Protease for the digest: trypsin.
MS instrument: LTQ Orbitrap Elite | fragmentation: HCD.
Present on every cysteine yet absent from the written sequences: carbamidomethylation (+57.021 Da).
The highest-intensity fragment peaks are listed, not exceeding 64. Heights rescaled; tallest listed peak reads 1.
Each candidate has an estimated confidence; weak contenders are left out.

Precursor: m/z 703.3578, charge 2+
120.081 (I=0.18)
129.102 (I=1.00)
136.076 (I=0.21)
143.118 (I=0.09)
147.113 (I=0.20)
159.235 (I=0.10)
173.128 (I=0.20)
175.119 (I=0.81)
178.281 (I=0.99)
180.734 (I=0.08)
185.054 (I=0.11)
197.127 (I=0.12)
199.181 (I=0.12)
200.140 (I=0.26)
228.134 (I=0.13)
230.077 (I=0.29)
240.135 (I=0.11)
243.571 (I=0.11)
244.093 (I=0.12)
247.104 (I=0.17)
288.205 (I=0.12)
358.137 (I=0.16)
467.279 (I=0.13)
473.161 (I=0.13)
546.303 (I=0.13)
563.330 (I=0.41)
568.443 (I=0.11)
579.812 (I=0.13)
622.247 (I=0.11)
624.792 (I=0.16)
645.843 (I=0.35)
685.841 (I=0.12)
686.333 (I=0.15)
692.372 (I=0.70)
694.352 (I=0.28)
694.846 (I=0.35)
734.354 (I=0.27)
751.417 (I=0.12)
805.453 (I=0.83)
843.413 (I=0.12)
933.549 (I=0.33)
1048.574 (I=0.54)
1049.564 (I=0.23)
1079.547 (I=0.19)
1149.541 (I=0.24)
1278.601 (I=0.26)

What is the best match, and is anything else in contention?
  DNQDKLEQFIR (0.99)

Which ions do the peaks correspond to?
175.119  y1+
288.205  y2+
563.330  y4+
692.372  y5+
805.453  y6+
933.549  y7+
467.279  y7++
1048.574  y8+
645.843  y10++
230.077  b2+
358.137  b3+
473.161  b4+
546.303  y4-NH3+
579.812  y9-H2O++
694.352  prec-H2O++
694.846  prec-NH3++
244.093  int QD
120.081  imm F